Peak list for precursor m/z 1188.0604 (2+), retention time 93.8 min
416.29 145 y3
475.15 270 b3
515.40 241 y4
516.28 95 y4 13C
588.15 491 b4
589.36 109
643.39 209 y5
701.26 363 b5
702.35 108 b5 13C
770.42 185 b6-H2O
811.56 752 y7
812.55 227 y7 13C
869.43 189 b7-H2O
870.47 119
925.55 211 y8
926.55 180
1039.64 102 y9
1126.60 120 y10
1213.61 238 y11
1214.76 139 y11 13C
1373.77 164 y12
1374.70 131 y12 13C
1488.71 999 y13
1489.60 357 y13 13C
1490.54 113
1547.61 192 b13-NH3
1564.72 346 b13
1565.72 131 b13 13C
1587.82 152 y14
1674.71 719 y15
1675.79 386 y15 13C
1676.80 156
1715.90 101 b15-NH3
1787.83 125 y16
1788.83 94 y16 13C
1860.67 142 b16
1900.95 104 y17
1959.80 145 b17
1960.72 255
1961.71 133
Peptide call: [+57.0215]-C[+57.0215]QEILSVDC[+57.0215]SSNNPAQVQLR
How sure: medium, 70%

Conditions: Sample origin: Canis lupus familiaris. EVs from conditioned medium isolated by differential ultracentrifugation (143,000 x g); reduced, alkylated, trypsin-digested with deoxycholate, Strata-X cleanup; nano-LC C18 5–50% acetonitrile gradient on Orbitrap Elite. Sample conditions: strain: MDCK; material: extracellular vesicles from conditioned medium; medium: MEM with 5% exosome-depleted FBS; extract: ultracentrifugation pellet, tryptic digest. The digestion used trypsin. Acquired on LTQ Orbitrap Elite. Fragment m/z values are accurate only to about 0.5.